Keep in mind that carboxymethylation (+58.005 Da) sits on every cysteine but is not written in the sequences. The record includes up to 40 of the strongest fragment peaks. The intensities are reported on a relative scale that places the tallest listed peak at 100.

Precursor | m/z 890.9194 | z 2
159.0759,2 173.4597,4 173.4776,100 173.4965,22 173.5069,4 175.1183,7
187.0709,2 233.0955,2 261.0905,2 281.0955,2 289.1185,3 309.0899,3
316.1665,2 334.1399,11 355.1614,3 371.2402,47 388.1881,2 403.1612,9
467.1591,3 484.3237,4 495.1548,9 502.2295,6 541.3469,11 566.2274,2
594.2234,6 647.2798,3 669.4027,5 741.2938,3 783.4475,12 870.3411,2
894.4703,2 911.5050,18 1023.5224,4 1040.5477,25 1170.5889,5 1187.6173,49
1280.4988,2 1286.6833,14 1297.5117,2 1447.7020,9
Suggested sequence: DAFCVFEQNQGLPVR (near certain)
Modified residues: only the fixed ones; Error: -0.4 ppm; Matched intensity: 62%; Backbone bonds with an ion: 12 of 14; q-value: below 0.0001; Stretches of unproven order: D1-A2, P13-V14
Ions assigned: a2 = 159.0759, y1 = 175.1183, b2 = 187.0709, internal CV-CO = 233.0955, internal CV = 261.0905, internal FC-CO = 281.0955, internal FC = 309.0899, b3 = 334.1399, y3 = 371.2402, a4 = 467.1591, y4 = 484.3237, b4 = 495.1548, y5 = 541.3469, a5 = 566.2274, b5 = 594.2234, y6 = 669.4027, b6 = 741.2938, y7 = 783.4475, b7 = 870.3411, y8 = 911.5050, y9-NH3 = 1023.5224, y9 = 1040.5477, y10-NH3 = 1170.5889, y10 = 1187.6173, b11-NH3 = 1280.4988, y11 = 1286.6833, b11 = 1297.5117, y12 = 1447.7020

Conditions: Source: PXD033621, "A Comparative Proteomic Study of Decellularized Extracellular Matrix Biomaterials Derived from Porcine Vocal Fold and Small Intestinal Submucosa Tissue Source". The origin of the sample is Sus scrofa. Experimental condition: material: vocal fold; treatment: native (not decellularized). The proteins had been digested by trypsin. The instrument was Orbitrap Fusion.